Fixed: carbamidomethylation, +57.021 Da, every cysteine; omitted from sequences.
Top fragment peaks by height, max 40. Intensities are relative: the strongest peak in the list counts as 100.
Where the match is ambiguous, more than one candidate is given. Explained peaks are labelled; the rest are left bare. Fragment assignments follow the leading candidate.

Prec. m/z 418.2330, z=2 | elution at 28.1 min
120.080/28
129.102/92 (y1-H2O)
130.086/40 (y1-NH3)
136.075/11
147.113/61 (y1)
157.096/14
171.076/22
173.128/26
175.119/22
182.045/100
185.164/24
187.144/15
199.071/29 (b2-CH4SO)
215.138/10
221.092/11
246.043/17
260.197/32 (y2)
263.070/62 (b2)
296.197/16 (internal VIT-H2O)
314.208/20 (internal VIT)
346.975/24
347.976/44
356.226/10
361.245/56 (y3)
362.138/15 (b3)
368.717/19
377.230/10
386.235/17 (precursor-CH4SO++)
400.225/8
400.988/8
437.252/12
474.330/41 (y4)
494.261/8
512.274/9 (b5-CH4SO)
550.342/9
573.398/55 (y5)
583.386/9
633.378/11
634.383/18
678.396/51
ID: DM[Oxidation]VITLK
Confidence in the match: confident, 99%
Elemental formula: C36H66N8O12S
Precursor error: -0.8 ppm
Bonds covered: 5 of 6
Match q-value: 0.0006

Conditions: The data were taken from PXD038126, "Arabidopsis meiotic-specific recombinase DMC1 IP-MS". Sample species: Arabidopsis thaliana. Conditions of this sample: treatment: anti-FLAG immunoprecipitation. The digestion used trypsin. Fragmentation was carried out by HCD, with Orbitrap Fusion Lumos as the instrument.